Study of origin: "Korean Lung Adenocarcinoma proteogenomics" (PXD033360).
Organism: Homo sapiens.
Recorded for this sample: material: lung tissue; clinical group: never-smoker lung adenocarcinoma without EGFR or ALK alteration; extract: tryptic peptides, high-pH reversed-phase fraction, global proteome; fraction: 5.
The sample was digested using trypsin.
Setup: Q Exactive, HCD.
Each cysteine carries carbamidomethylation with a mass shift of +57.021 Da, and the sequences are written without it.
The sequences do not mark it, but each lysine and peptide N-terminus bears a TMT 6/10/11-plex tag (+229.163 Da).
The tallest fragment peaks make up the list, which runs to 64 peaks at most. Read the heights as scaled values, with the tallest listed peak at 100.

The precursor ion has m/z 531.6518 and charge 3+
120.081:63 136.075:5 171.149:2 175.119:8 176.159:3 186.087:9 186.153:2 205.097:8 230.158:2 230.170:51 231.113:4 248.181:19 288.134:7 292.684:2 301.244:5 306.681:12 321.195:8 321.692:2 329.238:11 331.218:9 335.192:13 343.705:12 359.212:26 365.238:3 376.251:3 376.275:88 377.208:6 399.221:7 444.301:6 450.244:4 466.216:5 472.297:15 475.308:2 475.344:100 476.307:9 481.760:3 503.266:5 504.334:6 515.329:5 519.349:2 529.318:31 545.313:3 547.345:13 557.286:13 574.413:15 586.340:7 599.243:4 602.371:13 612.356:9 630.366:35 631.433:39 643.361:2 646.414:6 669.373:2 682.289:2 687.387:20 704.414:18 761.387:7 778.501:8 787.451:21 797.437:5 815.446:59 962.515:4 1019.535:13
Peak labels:
376.275	y1 +K
475.344	y2 +V
574.413	y3 +V
631.433	y4 +G
778.501	y5 +F
359.212	b1 +E
472.297	b2 +L
529.318	b3 +G
630.366	b4 +T
687.387	b5 +G
815.446	b6 +Q
962.515	b7 +F
1019.535	b8 +G
612.356	b4-H2O
669.373	b5-H2O
797.437	b6-H2O
331.218	a1
444.301	a2
602.371	a4
787.451	a6
186.087	int(GQ)
205.097	int(FG)
120.081	immonium F
230.170	intact tag
Proposed sequence: ELGTGQFGVVK
Posterior probability: 99%
Modifications: only the fixed ones
Matched intensity: 72%
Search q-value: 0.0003
Protein match: Tyrosine-protein kinase BTK (BTK, Q06187)
Residues: 407-417